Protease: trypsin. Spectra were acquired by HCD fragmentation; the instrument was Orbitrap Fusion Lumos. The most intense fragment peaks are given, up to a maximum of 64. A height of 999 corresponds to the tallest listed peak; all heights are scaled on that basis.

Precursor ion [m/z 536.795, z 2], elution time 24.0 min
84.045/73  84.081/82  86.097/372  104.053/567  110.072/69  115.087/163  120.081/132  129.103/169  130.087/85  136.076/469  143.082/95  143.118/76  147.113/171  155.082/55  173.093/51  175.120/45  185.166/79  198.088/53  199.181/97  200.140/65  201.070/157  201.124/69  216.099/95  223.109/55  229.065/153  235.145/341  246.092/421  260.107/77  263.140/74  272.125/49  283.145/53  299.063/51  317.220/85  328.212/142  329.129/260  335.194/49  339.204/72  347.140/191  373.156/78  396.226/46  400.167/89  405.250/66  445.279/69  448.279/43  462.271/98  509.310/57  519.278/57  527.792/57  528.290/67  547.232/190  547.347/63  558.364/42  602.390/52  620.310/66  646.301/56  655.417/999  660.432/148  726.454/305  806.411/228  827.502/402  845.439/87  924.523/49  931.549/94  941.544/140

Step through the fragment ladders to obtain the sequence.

The uncharged mass of the precursor at m/z 536.795 (2+) is 1071.575 Da.

y ladder, read from the C-terminal end, beginning with water plus a proton (19.018):
y1 147.113: +128.095 = K
y3 317.220: +170.107 = possibly A + V, or G + L/I
y4 445.279: +128.059 = Q
y5 558.364: +113.085 = L/I
y6 655.417: +97.053 = P
y7 726.454: +71.037 = A
y8 827.502: +101.048 = T
y9 941.544: +114.042 = N
From the last y ion to the intact peptide (MH+): 131.04 = M

b ions read from the N-terminal end; the starting point is a proton (1.007):
b2 246.092: +245.085 = possibly M + N
b3 347.140: +101.048 = T

Partial sequence: MNTAPLQ[170.107]K. Each L may be isoleucine.

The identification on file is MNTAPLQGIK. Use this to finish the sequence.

170.107 Da is GI, whose residues add up to 170.106.
The peptide's calculated mass is 1071.575 Da.

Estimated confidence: firm
Fragment assignments: 84.05 [immonium Q-NH3], 84.08 [immonium K-NH3], 86.10 [immonium L/I], 104.05 [immonium M], 129.10 [y1-H2O], 130.09 [y1-NH3], 147.11 [y1], 155.08 [int TA-H2O], 173.09 [int TA], 198.09 [int NT-H2O], 216.10 [int NT], 229.07 [b2-NH3], 246.09 [b2], 317.22 [y3], 328.21 [y6²⁺], 329.13 [b3-H2O], 339.20 [int PLQ], 347.14 [b3], 396.23 [int PLQG], 400.17 [b4-H2O], 405.25 [y8-H2O²⁺], 445.28 [y4], 462.27 [y9-H2O²⁺], 509.31 [int PLQGI], 527.79 [prec-H2O²⁺], 528.29 [prec-H2O²⁺ isotope], 558.36 [y5], 655.42 [y6], 726.45 [y7], 827.50 [y8], 924.52 [y9-NH3], 941.54 [y9]